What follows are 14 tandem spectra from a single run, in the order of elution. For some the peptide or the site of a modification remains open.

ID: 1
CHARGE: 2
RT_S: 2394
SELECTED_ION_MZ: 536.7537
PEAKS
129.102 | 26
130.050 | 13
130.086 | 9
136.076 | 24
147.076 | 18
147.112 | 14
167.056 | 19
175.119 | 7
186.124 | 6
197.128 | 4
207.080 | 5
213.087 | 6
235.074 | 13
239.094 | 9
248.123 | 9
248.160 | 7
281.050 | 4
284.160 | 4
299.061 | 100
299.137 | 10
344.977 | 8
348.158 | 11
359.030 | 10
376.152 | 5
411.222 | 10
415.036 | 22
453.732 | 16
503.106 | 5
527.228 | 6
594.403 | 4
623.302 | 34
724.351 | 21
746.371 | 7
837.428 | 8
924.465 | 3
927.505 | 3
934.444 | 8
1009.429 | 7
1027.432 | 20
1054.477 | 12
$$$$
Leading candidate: M[+15.9949]SLTPDYTK via the M+1 peak (high)
Fragment annotation: y_5 at 623.30; y_1-H2O at 129.10; imm Y at 136.08; y_6 at 724.35; y_8-H2O 2+ at 453.73; y_1 at 147.11; b_2 at 235.07; b_3 at 348.16; y_3 at 411.22; y_1-NH3 at 130.09; y_7 at 837.43; y_2 at 248.16; a_2 at 207.08; internal PDY at 376.15; b_3-CH4SO at 284.16; y_8 at 924.47

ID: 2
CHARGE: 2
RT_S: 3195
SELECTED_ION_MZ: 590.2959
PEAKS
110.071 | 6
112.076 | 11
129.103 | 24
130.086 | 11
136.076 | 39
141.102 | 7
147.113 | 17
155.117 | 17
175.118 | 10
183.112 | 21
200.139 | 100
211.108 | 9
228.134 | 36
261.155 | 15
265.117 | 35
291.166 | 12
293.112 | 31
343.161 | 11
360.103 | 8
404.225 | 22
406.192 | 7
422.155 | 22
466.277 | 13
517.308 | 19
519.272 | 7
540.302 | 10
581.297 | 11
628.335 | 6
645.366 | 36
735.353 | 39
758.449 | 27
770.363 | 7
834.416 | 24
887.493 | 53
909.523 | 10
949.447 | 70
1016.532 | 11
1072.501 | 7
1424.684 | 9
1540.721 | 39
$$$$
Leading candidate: NLDVSELDGSK via the M+3 peak (high)
Fragment annotation: a_2 at 200.14; y_9 at 949.45; y_7 at 735.35; b_2 at 228.13; y_1-H2O at 129.10; y_8 at 834.42; y_1 at 147.11; y_3 at 291.17; y_1-NH3 at 130.09; b_3 at 343.16; b_2-NH3 at 211.11; y_5 at 519.27; y_4 at 406.19

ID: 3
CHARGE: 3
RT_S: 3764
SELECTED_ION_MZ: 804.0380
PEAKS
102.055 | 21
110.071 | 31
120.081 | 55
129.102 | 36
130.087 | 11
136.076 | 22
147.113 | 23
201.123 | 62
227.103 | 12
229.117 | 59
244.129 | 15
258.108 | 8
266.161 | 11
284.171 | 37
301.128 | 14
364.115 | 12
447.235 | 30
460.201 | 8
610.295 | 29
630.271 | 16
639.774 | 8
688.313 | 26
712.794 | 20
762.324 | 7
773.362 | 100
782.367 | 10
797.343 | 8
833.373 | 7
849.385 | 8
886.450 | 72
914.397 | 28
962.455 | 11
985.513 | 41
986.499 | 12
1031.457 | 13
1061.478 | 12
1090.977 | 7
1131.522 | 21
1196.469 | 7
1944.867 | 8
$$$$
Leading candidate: VETDKDPEFSEM[+15.9949]VLYYYHK via the M+1 peak (high)
Fragment annotation: y_5 at 773.36; y_6 at 886.45; a_2 at 201.12; b_2 at 229.12; imm F at 120.08; y_7 at 985.51; y_2 at 284.17; y_1-H2O at 129.10; imm H at 110.07; y_3 at 447.24; y_4 at 610.30; b_8 at 914.40; b_6 at 688.31; y_1 at 147.11; imm Y at 136.08; imm E at 102.06; b_12 2+ at 712.79; b_11-H2O 2+ at 630.27; internal DK at 244.13; internal YH at 301.13; y_16-H2O 2+ at 1031.46; internal SEM[+15.9949] at 364.12; internal PE at 227.10; b_9 at 1061.48; y_2-H2O at 266.16; y_1-NH3 at 130.09; parent-CH4SO 3+ at 782.37; internal TDKD at 460.20; b_16-H2O at 1944.87; b_13 2+ at 762.32; y_17 2+ at 1090.98

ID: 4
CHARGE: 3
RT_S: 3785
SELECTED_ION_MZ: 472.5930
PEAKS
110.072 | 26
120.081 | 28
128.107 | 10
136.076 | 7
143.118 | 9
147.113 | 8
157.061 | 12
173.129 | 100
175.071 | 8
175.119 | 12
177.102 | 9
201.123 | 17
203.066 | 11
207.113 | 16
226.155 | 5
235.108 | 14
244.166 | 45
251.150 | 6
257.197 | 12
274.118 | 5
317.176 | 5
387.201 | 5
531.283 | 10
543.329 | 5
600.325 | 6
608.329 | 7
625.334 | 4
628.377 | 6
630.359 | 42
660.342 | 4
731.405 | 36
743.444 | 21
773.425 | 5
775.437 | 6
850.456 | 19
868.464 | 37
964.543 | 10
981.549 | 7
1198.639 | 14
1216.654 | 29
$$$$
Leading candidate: SISFLHTVVQER (high)
Fragment annotation: a_2 at 173.13; y_5 at 630.36; y_7 at 868.46; y_6 at 731.41; imm F at 120.08; imm H at 110.07; y_7-H2O at 850.46; b_2 at 201.12; internal SF-CO at 207.11; internal SF at 235.11; y_1 at 175.12; y_10 2+ at 608.33; y_8 at 981.55; internal LH at 251.15

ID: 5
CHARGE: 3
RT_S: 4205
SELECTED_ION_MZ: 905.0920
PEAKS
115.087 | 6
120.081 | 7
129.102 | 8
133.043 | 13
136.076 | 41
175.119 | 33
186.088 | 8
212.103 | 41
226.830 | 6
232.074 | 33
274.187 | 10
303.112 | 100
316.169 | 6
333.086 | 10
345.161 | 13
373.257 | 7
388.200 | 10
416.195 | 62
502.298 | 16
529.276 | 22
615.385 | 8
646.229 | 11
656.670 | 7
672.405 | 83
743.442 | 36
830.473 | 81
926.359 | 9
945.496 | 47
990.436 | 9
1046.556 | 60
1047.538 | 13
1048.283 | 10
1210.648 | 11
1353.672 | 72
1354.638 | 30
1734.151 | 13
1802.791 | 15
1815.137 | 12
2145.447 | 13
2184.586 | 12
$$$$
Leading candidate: AC[+57.0215]AILN[+0.9840]GC[+57.0215]QGQSVGSYTDSAGLEVVR (low) / AC[+57.0215]AILNGC[+57.0215]QGQSVGSYTDSAGLEVVR via the M+1 peak (very low)
The 1 Da shift has two readings: isotope or deamidation.
Fragment annotation for the leading candidate: b_3 at 303.11; y_6 at 672.41; y_8 at 830.47; y_13 at 1353.67; b_4 at 416.20; y_10 at 1046.56; y_9 at 945.50; imm Y at 136.08; y_7 at 743.44; b_2 at 232.07; y_1 at 175.12; b_5 at 529.28; y_4 at 502.30; imm C(cam) at 133.04; internal C[+57.0215]AI at 345.16; a_4 at 388.20; internal N[+0.9840]GC[+57.0215] at 333.09; y_2 at 274.19; y_5 at 615.39; internal QG at 186.09; y_3 at 373.26

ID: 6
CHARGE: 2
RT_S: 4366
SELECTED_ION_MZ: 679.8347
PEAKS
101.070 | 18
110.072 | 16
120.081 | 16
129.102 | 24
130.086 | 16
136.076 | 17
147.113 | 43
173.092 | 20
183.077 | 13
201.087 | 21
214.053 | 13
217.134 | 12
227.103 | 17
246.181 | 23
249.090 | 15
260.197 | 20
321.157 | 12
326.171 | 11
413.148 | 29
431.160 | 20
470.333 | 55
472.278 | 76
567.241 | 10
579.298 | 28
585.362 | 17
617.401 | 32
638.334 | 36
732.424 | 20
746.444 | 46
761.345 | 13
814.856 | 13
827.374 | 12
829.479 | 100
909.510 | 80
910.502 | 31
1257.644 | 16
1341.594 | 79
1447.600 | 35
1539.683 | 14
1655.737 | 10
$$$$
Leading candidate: EATM[+15.9949]YEFPLLK via the M+1 peak (high)
Fragment annotation: y_7 at 909.51; y_4 at 470.33; y_6 at 746.44; y_1 at 147.11; y_5 at 617.40; y_9 2+ at 579.30; y_1-H2O at 129.10; b_2 at 201.09; y_2 at 260.20; a_2 at 173.09; b_4-H2O at 431.16; imm Y at 136.08; imm F at 120.08; y_1-NH3 at 130.09; b_2-H2O at 183.08

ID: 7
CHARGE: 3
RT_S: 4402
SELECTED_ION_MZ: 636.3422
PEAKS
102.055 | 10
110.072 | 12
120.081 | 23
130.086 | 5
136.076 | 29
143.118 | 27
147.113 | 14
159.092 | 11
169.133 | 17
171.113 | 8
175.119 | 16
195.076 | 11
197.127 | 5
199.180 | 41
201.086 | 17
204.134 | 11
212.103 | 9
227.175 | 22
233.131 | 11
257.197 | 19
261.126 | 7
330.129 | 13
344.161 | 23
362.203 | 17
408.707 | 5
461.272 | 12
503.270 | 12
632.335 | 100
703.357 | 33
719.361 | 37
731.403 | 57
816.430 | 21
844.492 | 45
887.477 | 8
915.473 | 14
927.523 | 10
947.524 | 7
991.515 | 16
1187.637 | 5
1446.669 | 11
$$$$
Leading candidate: LLAEEYPVM[+15.9949]LVGNVGTGK via the M+1 peak (high)
Fragment annotation: y_7 at 632.34; y_8 at 731.40; y_9 at 844.49; a_2 at 199.18; b_6 at 719.36; imm Y at 136.08; internal PVM[+15.9949] at 344.16; b_2 at 227.18; internal PV-CO at 169.13; y_4 at 362.20; internal AE at 201.09; y_10 at 991.52; b_8 at 915.47; y_1 at 147.11; internal AEE at 330.13; y_5 at 461.27; internal M[+15.9949]L-CO at 233.13; y_2 at 204.13; imm E at 102.06; y_10-CH4SO at 927.52; internal M[+15.9949]L at 261.13; y_1-NH3 at 130.09; internal PV at 197.13; y_12 at 1187.64

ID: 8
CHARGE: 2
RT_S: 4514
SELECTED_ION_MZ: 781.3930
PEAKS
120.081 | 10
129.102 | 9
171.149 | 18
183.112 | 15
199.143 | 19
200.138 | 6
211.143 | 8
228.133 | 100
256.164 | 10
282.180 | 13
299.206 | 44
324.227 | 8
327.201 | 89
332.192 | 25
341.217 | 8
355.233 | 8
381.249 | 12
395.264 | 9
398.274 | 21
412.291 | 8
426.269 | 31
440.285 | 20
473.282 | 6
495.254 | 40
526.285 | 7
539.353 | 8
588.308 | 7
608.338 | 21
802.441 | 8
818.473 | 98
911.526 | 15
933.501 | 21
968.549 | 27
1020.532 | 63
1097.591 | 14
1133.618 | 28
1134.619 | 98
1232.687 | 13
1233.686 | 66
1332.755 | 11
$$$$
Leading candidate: GVFC[+57.0215]EGPLLDAVQR via the M+1 peak (fairly high)
Fragment annotation: y_9 at 968.55; y_8 at 911.53; y_10 at 1097.59; imm F at 120.08; a_2 at 129.10; y_5 at 588.31; y_4 at 473.28

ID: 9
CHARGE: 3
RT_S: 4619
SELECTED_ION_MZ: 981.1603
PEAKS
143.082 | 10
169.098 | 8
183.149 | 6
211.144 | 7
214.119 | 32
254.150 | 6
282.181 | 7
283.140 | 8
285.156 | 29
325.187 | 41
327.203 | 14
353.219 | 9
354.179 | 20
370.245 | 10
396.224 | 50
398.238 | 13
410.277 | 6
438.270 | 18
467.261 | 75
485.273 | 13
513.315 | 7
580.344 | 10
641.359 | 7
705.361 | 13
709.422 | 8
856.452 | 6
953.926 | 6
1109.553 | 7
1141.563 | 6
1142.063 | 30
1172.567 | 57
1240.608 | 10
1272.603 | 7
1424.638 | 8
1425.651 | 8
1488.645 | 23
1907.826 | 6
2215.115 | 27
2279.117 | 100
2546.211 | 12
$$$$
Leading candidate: AAAALSLPLNITAVMPLC[+57.0215]EHM[+31.9898]PSGM[+15.9949]AVK (very low) / AAAALSLPLNITAVM[+15.9949]PLC[+57.0215]EHM[+31.9898]PSGMAVK (very low)
These differ only in where the modification sits.
Fragment annotation for the leading candidate: b_6-H2O at 467.26; y_21 2+ at 1172.57; internal PLN at 325.19; b_3 at 214.12; b_4 at 285.16; internal LPLN at 438.27; internal AAAL at 327.20; b_6 at 485.27; y_7 at 705.36; b_5 at 398.24; b_7-H2O at 580.34; b_2 at 143.08; a_5 at 370.25; y_7-CH4SO at 641.36; y_17 2+ at 953.93

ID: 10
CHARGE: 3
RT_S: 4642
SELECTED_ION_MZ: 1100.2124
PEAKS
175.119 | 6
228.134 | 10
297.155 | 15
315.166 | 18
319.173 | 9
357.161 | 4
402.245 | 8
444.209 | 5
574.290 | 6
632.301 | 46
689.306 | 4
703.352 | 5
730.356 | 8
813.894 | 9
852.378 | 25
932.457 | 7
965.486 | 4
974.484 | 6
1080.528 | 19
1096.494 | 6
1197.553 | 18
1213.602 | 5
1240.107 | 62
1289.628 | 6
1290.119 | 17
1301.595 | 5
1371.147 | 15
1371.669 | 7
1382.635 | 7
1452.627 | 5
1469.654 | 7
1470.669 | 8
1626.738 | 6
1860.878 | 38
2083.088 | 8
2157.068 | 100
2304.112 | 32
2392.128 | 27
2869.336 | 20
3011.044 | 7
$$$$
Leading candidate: LNSIEYVSSFPLSPHPEVYGLHENADINR via the M+1 peak (fairly high)
Fragment annotation: y_22 2+ at 1240.11; y_16 at 1860.88; y_21 at 2392.13; b_19 2+ at 1080.53; b_3 at 315.17; b_23-NH3 2+ at 1290.12; b_3-H2O at 297.16; y_24 2+ at 1371.15; b_2 at 228.13; y_14 2+ at 813.89; y_3 at 402.25; y_17 2+ at 974.48; y_23 2+ at 1289.63; y_1 at 175.12; internal NSIE at 444.21

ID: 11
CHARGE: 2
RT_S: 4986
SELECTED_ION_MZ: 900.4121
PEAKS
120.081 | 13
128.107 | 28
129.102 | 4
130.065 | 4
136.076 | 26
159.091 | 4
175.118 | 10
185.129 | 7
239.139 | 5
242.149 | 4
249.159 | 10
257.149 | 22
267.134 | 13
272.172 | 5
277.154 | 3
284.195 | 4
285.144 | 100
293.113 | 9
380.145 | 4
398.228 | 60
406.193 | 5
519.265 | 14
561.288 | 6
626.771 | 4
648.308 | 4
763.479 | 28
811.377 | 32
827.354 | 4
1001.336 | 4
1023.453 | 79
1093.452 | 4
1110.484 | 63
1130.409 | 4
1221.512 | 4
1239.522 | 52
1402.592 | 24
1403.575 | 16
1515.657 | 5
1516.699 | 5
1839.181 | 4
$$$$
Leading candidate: [+42.0106]-LELYESPDYEGWTR (fairly high)
Fragment annotation: b_2 at 285.14; y_8 at 1023.45; y_9 at 1110.48; b_3 at 398.23; y_10 at 1239.52; y_6 at 811.38; a_1 at 128.11; imm Y at 136.08; y_11 at 1402.59; a_2 at 257.15; y_4 at 519.27; b_2-H2O at 267.13; y_1 at 175.12; internal LY-CO at 249.16; internal YE at 293.11; b_4 at 561.29; y_12 at 1515.66; internal ELY at 406.19; internal YES at 380.15; y_5 at 648.31; y_10-H2O at 1221.51; imm W at 159.09; y_9-NH3 at 1093.45; internal LY at 277.15

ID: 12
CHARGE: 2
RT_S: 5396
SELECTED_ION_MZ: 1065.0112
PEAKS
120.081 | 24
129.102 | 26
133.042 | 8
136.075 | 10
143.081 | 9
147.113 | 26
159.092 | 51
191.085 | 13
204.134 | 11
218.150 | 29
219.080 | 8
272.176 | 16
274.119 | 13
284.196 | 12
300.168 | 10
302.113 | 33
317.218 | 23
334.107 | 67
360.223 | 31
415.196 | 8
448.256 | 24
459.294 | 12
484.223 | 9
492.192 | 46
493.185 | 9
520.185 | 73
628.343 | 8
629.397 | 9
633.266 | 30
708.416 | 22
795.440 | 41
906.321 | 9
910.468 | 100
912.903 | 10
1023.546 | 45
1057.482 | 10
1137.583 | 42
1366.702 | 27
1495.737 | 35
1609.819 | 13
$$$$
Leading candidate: SMDWIETQNLN[+0.9840]SFLMVAK via the M+1 peak (fairly high)
Fragment annotation: y_8 at 910.47; b_4 at 520.19; b_3 at 334.11; imm W at 159.09; a_4 at 492.19; y_9 at 1023.55; y_10 at 1137.58; y_7 at 795.44; y_13 at 1495.74; internal DW at 302.11; b_5 at 633.27; y_2 at 218.15; y_12 at 1366.70; y_1 at 147.11; y_1-H2O at 129.10; y_4 at 448.26; imm F at 120.08; y_3 at 317.22; y_6 at 708.42; internal WI-CO at 272.18; a_2 at 191.09; internal DW-CO at 274.12; internal WI at 300.17; b_2 at 219.08; internal DWI at 415.20

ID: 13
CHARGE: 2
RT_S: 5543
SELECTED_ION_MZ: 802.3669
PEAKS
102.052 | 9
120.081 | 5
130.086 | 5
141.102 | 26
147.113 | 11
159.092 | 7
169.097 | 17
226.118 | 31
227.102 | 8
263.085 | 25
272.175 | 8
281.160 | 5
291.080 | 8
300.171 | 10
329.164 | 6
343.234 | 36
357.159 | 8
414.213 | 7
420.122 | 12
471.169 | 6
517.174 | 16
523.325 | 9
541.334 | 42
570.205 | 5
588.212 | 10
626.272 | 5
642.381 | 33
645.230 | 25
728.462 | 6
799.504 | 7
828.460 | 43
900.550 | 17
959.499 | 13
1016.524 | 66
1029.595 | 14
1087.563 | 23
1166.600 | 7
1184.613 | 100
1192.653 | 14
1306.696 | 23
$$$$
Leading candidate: C[+39.9949]FEPAGMWTPTPVK (medium)
Fragment annotation: y_11 at 1184.61; y_9 at 1016.52; y_7 at 828.46; y_5 at 541.33; y_3 at 343.23; y_6 at 642.38; internal PAG at 226.12; internal PA-CO at 141.10; a_2 at 263.09; b_6 at 645.23; y_10 at 1087.56; internal PA at 169.10; b_4 at 517.17; y_8 at 959.50; b_3 at 420.12; y_1 at 147.11; b_5 at 588.21; y_5-H2O at 523.33; internal EP at 227.10; b_2 at 291.08; internal PAGM at 357.16; y_11-H2O at 1166.60; imm W at 159.09; imm F at 120.08; y_1-NH3 at 130.09; b_5-H2O at 570.21

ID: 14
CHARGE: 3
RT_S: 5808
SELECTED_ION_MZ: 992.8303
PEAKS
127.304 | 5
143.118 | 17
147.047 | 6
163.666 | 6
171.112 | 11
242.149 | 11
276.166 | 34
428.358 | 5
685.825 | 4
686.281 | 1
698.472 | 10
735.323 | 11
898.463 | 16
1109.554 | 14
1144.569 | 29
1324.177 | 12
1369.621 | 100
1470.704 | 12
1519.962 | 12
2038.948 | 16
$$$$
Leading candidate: GLASSC[+57.0215]LAAAILHELVPC[+57.0215]VDWAHLDTR via the M+1 peak (low)
Fragment annotation: y_11 at 1369.62; y_2 at 276.17; a_2 at 143.12; y_7 at 898.46; y_23 2+ at 1324.18; b_2 at 171.11; b_3 at 242.15

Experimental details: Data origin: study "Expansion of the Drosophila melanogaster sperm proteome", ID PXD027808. Origin (species): Drosophila melanogaster. Experimental condition: strain: w1118; material: sperm from seminal vesicles; time: 7 days old; medium: cornmeal medium. The proteins underwent trypsin digestion. The mass spectrometer was Q Exactive.